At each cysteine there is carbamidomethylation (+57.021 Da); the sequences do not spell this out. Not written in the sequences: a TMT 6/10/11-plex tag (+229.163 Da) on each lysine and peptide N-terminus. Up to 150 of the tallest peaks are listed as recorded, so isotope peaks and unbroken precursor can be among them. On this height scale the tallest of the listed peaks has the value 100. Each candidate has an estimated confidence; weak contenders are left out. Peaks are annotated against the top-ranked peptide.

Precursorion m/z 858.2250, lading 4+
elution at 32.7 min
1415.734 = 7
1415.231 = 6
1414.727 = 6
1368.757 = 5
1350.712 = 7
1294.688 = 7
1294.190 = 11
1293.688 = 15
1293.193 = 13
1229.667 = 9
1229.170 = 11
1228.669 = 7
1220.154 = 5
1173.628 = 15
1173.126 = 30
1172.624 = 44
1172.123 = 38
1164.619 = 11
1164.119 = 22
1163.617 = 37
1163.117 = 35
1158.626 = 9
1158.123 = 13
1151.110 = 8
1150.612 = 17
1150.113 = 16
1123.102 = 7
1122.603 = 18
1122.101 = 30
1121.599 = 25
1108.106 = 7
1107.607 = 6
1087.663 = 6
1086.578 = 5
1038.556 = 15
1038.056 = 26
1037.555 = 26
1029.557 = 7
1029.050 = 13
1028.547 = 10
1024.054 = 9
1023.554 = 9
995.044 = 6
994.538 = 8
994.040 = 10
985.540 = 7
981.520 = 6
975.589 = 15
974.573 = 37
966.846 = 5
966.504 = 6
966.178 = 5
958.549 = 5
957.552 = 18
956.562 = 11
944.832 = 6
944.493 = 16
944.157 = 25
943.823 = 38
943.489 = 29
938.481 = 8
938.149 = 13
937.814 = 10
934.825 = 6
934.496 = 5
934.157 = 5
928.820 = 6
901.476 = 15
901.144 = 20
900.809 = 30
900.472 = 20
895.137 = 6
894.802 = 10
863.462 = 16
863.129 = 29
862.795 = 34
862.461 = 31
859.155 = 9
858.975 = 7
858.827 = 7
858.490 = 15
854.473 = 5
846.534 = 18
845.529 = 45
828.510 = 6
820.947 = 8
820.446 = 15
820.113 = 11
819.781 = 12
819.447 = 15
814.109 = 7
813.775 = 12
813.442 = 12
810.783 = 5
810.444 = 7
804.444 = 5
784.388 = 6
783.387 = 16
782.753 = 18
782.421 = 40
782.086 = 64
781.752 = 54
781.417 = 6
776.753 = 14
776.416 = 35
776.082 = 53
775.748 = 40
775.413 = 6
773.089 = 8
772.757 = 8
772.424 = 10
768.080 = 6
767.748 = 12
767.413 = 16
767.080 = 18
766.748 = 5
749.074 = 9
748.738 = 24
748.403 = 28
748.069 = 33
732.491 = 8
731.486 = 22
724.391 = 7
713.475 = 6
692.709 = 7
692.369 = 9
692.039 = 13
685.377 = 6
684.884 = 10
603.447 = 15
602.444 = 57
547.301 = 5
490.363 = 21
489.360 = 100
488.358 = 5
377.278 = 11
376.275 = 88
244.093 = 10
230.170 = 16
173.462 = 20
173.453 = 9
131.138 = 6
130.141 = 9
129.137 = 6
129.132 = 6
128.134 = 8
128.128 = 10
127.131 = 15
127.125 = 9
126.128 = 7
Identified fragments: 126.13 -> reporter; 127.13 -> reporter; 127.13 -> reporter; 128.13 -> reporter; 128.13 -> reporter; 129.13 -> reporter; 129.14 -> reporter; 130.14 -> reporter; 131.14 -> reporter; 230.17 -> intact tag; 244.09 -> int. QD; 376.28 -> y1; 377.28 -> y1 iso1; 489.36 -> y2; 490.36 -> y2 iso1; 547.30 -> b9^3; 602.44 -> y3; 603.45 -> y3 iso1; 684.88 -> b7^2; 692.04 -> b13^3; 692.37 -> b13^3 iso1; 692.71 -> b13^3 iso2; 713.48 -> y4-H2O; 724.39 -> b14^3; 731.49 -> y4; 732.49 -> y4 iso1; 748.07 -> b15^3; 748.40 -> b15^3 iso1; 748.74 -> b15^3 iso2; 749.07 -> b15^3 iso3; 781.75 -> b16^3; 782.09 -> b16^3 iso1; 782.42 -> b16^3 iso2; 782.75 -> b16^3 iso3; 783.39 -> b4; 784.39 -> b4 iso1; 819.45 -> b17^3; 819.78 -> b17^3 iso1; 820.11 -> b17^3 iso2; 820.45 -> b17^3 iso3; 828.51 -> y5-NH3; 845.53 -> y5; 846.53 -> y5 iso1; 862.46 -> b18^3; 862.80 -> b18^3 iso1; 863.13 -> b18^3 iso2; 863.46 -> b18^3 iso3; 900.47 -> b19^3; 900.81 -> b19^3 iso1; 901.14 -> b19^3 iso2; 901.48 -> b19^3 iso3; 943.49 -> b20^3; 943.82 -> b20^3 iso1; 944.16 -> b20^3 iso2; 944.49 -> b20^3 iso3; 956.56 -> y6-H2O; 957.55 -> y6-NH3; 958.55 -> y6-NH3 iso1; 974.57 -> y6; 994.04 -> b12^2; 994.54 -> b12^2 iso1; 995.04 -> b12^2 iso2; 1028.55 -> b13-H2O^2; 1029.05 -> b13-H2O^2 iso1; 1029.56 -> b13-H2O^2 iso2; 1037.56 -> b13^2; 1038.06 -> b13^2 iso1; 1038.56 -> b13^2 iso2; 1087.66 -> y7; 1121.60 -> b15^2; 1122.10 -> b15^2 iso1; 1122.60 -> b15^2 iso2; 1123.10 -> b15^2 iso3; 1163.12 -> b16-H2O^2; 1163.62 -> b16-H2O^2 iso1; 1164.12 -> b16-H2O^2 iso2; 1164.62 -> b16-H2O^2 iso3; 1172.12 -> b16^2; 1172.62 -> b16^2 iso1; 1173.13 -> b16^2 iso2; 1173.63 -> b16^2 iso3; 1228.67 -> b17^2; 1229.17 -> b17^2 iso1; 1229.67 -> b17^2 iso2; 1293.19 -> b18^2; 1293.69 -> b18^2 iso1; 1294.19 -> b18^2 iso2; 1294.69 -> b18^2 iso3; 1368.76 -> b7; 1414.73 -> b20^2; 1415.23 -> b20^2 iso1; 1415.73 -> b20^2 iso2
Peptide candidates: {"FYQDLKDRDVTFSPATIENELIK": "99%"}
Modified residues: only the fixed ones
Formula: C148[13C]12H252N33[15N]3O46
Theoretical neutral mass: 3428.8800 Da
Error: -2.7 ppm
Cleavages seen: 14 of 22
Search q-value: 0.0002
Source protein: Mesencephalic astrocyte-derived neurotrophic factor (MANF, P55145)
Position in protein: 40-62

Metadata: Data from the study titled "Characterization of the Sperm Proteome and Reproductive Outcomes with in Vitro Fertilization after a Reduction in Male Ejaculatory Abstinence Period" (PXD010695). In terms of species, the sample is from Homo sapiens. Sample details: material: sperm from semen; clinical group: normal. The digesting enzyme was trypsin. Spectra from Orbitrap Fusion, fragmentation method HCD.